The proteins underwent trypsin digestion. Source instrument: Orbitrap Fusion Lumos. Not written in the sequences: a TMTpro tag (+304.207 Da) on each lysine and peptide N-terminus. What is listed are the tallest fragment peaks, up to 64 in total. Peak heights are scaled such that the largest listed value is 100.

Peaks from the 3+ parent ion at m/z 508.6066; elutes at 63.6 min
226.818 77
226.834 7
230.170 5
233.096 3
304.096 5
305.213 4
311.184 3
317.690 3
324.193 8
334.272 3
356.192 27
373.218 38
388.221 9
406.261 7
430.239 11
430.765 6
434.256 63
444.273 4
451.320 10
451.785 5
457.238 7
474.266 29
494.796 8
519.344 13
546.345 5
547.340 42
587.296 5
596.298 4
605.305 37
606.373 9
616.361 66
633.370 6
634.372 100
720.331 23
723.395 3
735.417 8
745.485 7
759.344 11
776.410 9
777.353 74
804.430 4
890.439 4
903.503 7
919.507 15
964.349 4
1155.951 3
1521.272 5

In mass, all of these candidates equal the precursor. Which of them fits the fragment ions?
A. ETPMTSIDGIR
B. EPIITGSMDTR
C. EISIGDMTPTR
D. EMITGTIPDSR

Candidate C, EISIGDMTPTR. Matched b and y ions per candidate: 1 for A, 1 for B, 10 for C and 1 for D.

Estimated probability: 99%
Peak annotations: 233.096 int(MT), 304.096 int(GDM), 305.213 intact tag, 356.192 y3-NH3, 373.218 y3, 406.261 a1, 434.256 b1, 457.238 y4-NH3, 474.266 y4, 519.344 a2, 547.340 b2, 587.296 y5-H2O, 605.305 y5, 606.373 a3, 616.361 b3-H2O, 634.372 b3, 720.331 y6, 759.344 y7-H2O, 777.353 y7, 890.439 y8, 919.507 b6